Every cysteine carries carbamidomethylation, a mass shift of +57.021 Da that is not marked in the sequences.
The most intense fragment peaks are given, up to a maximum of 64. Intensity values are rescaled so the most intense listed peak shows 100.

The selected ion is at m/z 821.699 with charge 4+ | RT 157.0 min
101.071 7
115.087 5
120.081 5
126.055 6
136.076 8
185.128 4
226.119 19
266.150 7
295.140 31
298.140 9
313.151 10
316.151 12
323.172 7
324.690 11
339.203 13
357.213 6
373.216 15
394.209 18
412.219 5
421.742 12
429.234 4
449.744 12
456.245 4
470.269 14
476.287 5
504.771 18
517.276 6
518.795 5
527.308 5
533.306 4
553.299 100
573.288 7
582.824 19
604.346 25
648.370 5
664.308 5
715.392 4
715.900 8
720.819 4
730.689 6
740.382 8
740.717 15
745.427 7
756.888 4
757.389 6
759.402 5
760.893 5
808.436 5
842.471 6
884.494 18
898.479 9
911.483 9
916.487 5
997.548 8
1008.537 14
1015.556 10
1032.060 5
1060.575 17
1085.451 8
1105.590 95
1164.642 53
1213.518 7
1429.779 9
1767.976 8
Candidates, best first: {"KDLPPPPPPPQPPAPIQPQSVPPPIQPEAEK": "90%"}
Modified residues: none
Formula: C153H239N37O43
Explained intensity: 77%
Bond coverage: 13 of 30
Protein match: Protein PRRC2C (PRRC2C, Q9Y520)
Residues: 1056-1086
Neutral mass: 3282.767 Da
Identified fragments: imm Q 101.07 | b2-H2O 226.12 | PPA internal 266.15 | PQS-H2O internal 295.14 | PEA internal 298.14 | PQS internal 313.15 | PPQ internal 323.17 | b6 2+ 324.69 | b3-H2O 339.20 | b3 357.21 | b7 2+ 373.22 | QPPA internal 394.21 | PQSV internal 412.22 | b8 2+ 421.74 | y8 2+ 456.25 | b9 2+ 470.27 | PPAPI internal 476.29 | y9 2+ 504.77 | PPPPQ internal 517.28 | b10 2+ 518.80 | b5-H2O 533.31 | y10 2+ 553.30 | y5 573.29 | b11 2+ 582.82 | PPAPIQ internal 604.35 | b6 648.37 | b14 2+ 715.39 | b7 745.43 | b8 842.47 | b17 2+ 884.49 | y8 911.48 | y9 1008.54 | b20-NH3 2+ 1032.06 | y20 2+ 1060.58 | y10 1105.59 | b11 1164.64 | b14 1429.78 | b17 1767.98

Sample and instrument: This one is from Homo sapiens. Sample conditions: material: cells; strain: 143B.TK- and its rho0 derivative (mixed); method: SILAC labelling, Q Exactive; silac mix: rho0 cells versus parental 143B.TK- cells. Enzymatic digestion was performed using trypsin. The technique used to fragment the peptides was HCD.